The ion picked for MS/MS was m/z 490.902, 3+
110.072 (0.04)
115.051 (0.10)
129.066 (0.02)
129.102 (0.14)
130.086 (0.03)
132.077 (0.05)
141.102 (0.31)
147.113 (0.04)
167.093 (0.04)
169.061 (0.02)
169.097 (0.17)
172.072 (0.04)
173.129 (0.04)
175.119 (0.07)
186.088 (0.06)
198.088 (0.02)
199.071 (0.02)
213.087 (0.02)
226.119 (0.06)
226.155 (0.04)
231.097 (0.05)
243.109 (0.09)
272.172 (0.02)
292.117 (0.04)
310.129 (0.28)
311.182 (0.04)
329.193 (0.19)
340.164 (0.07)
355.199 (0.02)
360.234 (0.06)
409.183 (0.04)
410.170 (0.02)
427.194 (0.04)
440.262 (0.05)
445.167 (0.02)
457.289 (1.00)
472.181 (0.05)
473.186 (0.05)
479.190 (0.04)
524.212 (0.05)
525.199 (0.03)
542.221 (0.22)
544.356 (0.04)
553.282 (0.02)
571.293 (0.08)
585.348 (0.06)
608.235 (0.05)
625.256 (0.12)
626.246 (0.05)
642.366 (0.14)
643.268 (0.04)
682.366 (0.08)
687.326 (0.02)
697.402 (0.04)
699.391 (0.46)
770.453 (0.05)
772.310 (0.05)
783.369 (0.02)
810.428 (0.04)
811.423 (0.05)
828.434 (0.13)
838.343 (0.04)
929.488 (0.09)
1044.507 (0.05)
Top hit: PAGNSDTEGGQPGRK
Est. probability: 0.99
Close rivals: nothing close
Modifications: none
Chemical formula: C58H95N21O24
Calculated mass: 1469.6859 Da
From protein: Apoptotic chromatin condensation inducer in the nucleus (ACIN1, Q9UKV3)
Position in protein: 834-848
Taxon: Homo sapiens
Precursor neutral mass: 1469.684 Da
Order taken from the database: G13-R14
Marked peaks: 457.289: y4; 699.391: y7; 141.102: a2; 542.221: b6; 169.097: b2; 642.366: y6; 129.102: y1-H2O; 828.434: y8; 625.256: b7-H2O; 115.051: GG internal; 243.109: AGN internal; 929.488: y9; 682.366: y7-NH3; 340.164: b4; 360.234: y3; 186.088: GQ internal; 585.348: y5; 226.119: b3; 626.246: b7-NH3; 772.310: b8; 231.097: TE internal; 524.212: b6-H2O; 440.262: y4-NH3; 1044.507: y10; 643.268: b7; 409.183: b5-H2O; 147.113: y1; 172.072: GN internal; 810.428: y8-H2O; 427.194: b5; 311.182: PGR internal; 525.199: b6-NH3; 130.086: y1-NH3; 410.170: b5-NH3; 129.066: AG internal; 213.087: TE-H2O internal; 687.326: y14²⁺

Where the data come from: Origin (species): Homo sapiens. Experimental condition: strain: HEK293T; material: cells; method: Q Exactive, data-dependent MS/MS. Ion dissociation was performed by HCD.